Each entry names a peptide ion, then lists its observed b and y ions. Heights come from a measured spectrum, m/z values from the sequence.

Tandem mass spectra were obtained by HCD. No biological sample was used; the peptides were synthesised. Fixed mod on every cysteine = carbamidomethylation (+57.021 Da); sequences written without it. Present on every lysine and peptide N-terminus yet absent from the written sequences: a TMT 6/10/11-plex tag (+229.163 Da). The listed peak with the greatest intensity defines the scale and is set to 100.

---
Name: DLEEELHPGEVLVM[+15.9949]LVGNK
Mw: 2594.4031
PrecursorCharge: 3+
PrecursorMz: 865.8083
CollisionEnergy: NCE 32
moz: [345.20,376.28,458.28,490.32,547.34,587.32,596.81,625.32,646.41,689.84,716.37,739.37,750.94,759.49,795.91,819.47,845.45,876.01,906.53,918.97,958.49,975.51,1005.60,1025.04,1053.55,1095.55,1110.57,1118.68,1217.75,1378.67,1403.81,1500.87]
i: [5,21,3,16,100,8,3,11,58,66,8,84,37,39,92,5,97,5,37,53,76,37,26,24,5,63,3,18,5,3,5,16]
assignment: ["b1+","y1+","b2+","y2+","y3+","b3+","b8++","b9++","y4+","b10++","b4+","b11++","y12++","y5+","b12++","y13++","b13++","y14++","y6+","b14++","b6+","b15++","y7+","b16++","b17++","b7+","b18++","y8+","y9+","b10+","y11+","y12+"]

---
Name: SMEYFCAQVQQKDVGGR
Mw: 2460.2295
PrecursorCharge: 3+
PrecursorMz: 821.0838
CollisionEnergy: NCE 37
moz: [175.12,232.14,289.16,317.20,388.23,430.76,448.24,494.79,503.26,558.82,577.29,608.35,672.38,707.90,740.35,787.92,860.52,861.45,887.42,942.98,980.00,988.57,1007.50,1037.51,1047.45,1073.02,1118.48,1144.07,1215.70,1246.54,1343.76,1345.61,1414.80,1473.67]
i: [16,4,16,20,100,2,12,5,11,4,42,8,5,6,42,8,4,8,29,10,3,5,5,22,12,5,10,10,7,9,4,3,3,2]
assignment: ["y1+","y2+","y3+","b1+","y4+","y6++","b2+","y7++","y5+","y8++","b3+","y9++","y10++","y11++","b4+","y12++","y6+","y13++","b5+","y14++","b12++","y7+","y15++","b13++","b6+","y16++","b7+","b16++","y9+","b8+","y10+","b9+","y11+","b10+"]

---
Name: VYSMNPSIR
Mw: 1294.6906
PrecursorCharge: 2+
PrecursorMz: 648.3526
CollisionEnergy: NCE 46
moz: [175.12,288.20,329.24,472.29,492.30,579.33,586.33,710.37,717.37,804.40,824.42,967.47]
i: [100,7,52,21,33,56,5,24,4,6,22,6]
assignment: ["y1+","y2+","b1+","y4+","b2+","b3+","y5+","b4+","y6+","y7+","b5+","y8+"]

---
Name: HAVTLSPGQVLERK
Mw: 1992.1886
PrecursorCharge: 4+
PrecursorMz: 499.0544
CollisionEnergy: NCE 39
moz: [184.12,219.64,266.69,269.17,319.69,331.21,367.23,376.28,385.91,387.76,437.29,438.27,501.32,529.83,532.38,537.33,578.36,621.87,638.38,678.41,728.94,751.47]
i: [4,7,5,7,10,1,34,9,9,1,6,49,8,37,3,24,100,51,21,13,10,3]
assignment: ["b1++","b2++","y2++","b3++","b4++","y3++","b1+","y1+","y8+++","y4++","y5++","b2+","y6++","y7++","y2+","b3+","y8++","y9++","b4+","y10++","y11++","b5+"]

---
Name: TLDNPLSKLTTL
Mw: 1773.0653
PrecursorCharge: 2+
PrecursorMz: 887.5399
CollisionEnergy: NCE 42
moz: [233.15,331.22,444.30,559.33,664.40,673.37,720.94,770.42,771.47,804.54,821.99,883.51,891.57,970.54,1004.66,1101.71,1215.75,1443.86]
i: [3,50,18,100,22,43,10,13,9,10,2,12,13,8,2,10,5,2]
assignment: ["y2+","b1+","b2+","b3+","b8++","b4+","b9++","b5+","b10++","y5+","b11++","b6+","y6+","b7+","y7+","y8+","y9+","y11+"]

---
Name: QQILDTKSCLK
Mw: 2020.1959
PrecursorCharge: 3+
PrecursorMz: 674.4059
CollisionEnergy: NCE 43
moz: [358.23,376.28,486.29,489.36,547.34,597.87,599.37,643.40,649.39,655.38,711.92,712.46,736.42,766.93,768.47,823.47,827.48,832.49,928.53,1194.73]
i: [100,52,98,20,8,39,43,5,18,6,8,20,33,6,4,6,51,6,8,4]
assignment: ["b1+","y1+","b2+","y2+","y5++","y6++","b3+","b7++","y3+","y7++","y8++","b4+","y4+","b9++","y9++","b10++","b5+","y10++","b6+","y6+"]

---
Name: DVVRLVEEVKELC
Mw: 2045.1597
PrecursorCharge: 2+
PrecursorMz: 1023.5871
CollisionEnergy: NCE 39
moz: [179.05,292.13,345.20,444.27,543.33,699.44,778.43,801.96,812.52,813.50,851.49,877.50,878.02,911.59,934.57,1006.54,1040.63,1135.59,1169.67,1234.66,1268.74,1347.74]
i: [34,7,100,51,37,30,28,6,7,44,58,23,73,10,16,12,21,11,28,12,6,8]
assignment: ["y1+","y2+","b1+","b2+","b3+","b4+","y4+","y11++","b5+","b10++","y12++","y5+","b11++","b6+","b12++","y6+","b7+","y7+","b8+","y8+","b9+","y9+"]

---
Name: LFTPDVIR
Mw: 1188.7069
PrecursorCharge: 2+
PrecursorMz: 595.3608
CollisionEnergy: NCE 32
moz: [175.12,288.20,343.25,387.27,490.32,591.37,599.35,700.40,803.45,847.47,902.52,1015.60]
i: [48,4,37,91,15,28,10,9,100,38,40,21]
assignment: ["y1+","y2+","b1+","y3+","b2+","b3+","y5+","y6+","b5+","y7+","b6+","b7+"]

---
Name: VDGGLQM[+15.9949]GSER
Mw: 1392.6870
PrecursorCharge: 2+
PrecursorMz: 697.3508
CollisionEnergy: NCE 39
moz: [175.12,304.16,329.24,391.19,444.27,448.22,501.29,558.31,671.39,723.31,799.45,946.49,950.44,1065.46,1219.58]
i: [57,8,39,4,100,17,6,23,36,1,33,2,11,5,2]
assignment: ["y1+","y2+","b1+","y3+","b2+","y4+","b3+","b4+","b5+","y6+","b6+","b7+","y9+","y10+","b10+"]

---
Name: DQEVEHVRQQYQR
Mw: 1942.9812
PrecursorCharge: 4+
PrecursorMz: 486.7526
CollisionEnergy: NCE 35
moz: [175.12,303.18,345.20,372.20,408.22,415.21,439.73,448.24,466.24,473.26,484.24,489.27,493.59,533.77,557.80,594.30,602.30,611.82,622.32,671.85,701.37,722.36,736.37,739.88,830.41]
i: [22,8,34,44,2,5,23,7,9,72,9,66,3,1,100,4,84,1,90,23,12,5,4,1,8]
assignment: ["y1+","y2+","b1+","y8+++","b8+++","y9+++","y6++","y10+++","y3+","b2+","b6++","y7++","b10+++","b7++","y8++","y4+","b3+","b8++","y9++","y10++","b4+","y5+","y11++","b10++","b5+"]

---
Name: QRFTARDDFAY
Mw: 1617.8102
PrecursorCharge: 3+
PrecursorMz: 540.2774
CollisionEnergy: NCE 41
moz: [120.08,182.08,253.12,257.67,358.23,381.73,417.25,495.30,552.81,610.32,683.86,833.48,857.38,958.43,1105.49]
i: [100,56,10,20,12,7,7,5,12,37,5,5,2,5,7]
assignment: ["Imm-F","y1+","y2+","b2++","b1+","b4++","b5++","b6++","b7++","b8++","b9++","b5+","y7+","y8+","y9+"]

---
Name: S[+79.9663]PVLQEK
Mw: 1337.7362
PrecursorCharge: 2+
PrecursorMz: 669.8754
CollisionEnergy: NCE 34
moz: [373.73,376.28,397.17,471.79,505.32,593.29,633.38,706.37,746.46,845.53,942.58,963.47]
i: [2,41,89,4,24,10,33,5,30,6,100,2]
assignment: ["y4++","y1+","b1+","y6++","y2+","b3+","y3+","b4+","y4+","y5+","y6+","b6+"]

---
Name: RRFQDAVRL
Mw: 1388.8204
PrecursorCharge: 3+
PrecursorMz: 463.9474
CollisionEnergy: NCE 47
moz: [132.10,193.64,271.69,288.20,345.22,386.27,387.27,409.25,458.31,466.77,502.29,502.79,542.37,573.34,701.39,848.46]
i: [8,4,6,9,100,17,5,17,23,72,12,6,1,12,4,6]
assignment: ["y1+","b1++","b2++","y2+","b3++","b1+","y3+","b4++","y4+","b5++","b6++","y8++","b2+","y5+","y6+","y7+"]

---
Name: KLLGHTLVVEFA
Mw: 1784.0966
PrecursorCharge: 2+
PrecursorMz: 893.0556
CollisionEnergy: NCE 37
moz: [237.12,554.87,587.43,611.41,660.94,700.51,710.48,775.00,813.60,870.62,1007.68,1221.81]
i: [5,100,15,73,39,8,6,3,7,9,4,2]
assignment: ["y2+","b6++","b1+","b7++","b8++","b2+","b9++","b10++","b3+","b4+","b5+","b7+"]